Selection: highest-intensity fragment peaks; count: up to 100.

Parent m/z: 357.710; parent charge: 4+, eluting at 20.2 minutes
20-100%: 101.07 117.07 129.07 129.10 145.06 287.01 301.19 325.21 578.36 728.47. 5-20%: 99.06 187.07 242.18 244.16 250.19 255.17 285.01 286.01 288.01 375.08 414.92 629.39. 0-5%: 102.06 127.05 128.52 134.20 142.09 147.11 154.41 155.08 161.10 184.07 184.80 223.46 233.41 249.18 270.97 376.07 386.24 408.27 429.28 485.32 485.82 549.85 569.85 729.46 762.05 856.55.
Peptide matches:
  GAGSGELKVTVKGPK [99%]
PTMs: none
Formula: C62H110N18O20
Share of listed intensity explained: 44%
Bond coverage: 11 of 14
Order taken from the database: G1-A2, E6-L7, T10-V11
Labelled peaks:
129.10 y1-H2O+
101.07 a2+
301.19 y3+
728.47 y7+
129.07 b2+
578.36 y11++
629.39 y6+
244.16 y2+
414.92 y12+++
429.28 y4+
549.85 y10++
147.11 y1+
856.55 y8+
386.24 TVKG internal
102.06 Imm-E

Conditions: The material is from Homo sapiens. Sample details: clinical group: rheumatoid arthritis; material: CD14+ monocytes; method: LC-MS/MS Q Exactive. The peptides come from proteins digested with trypsin. Fragmentation = HCD.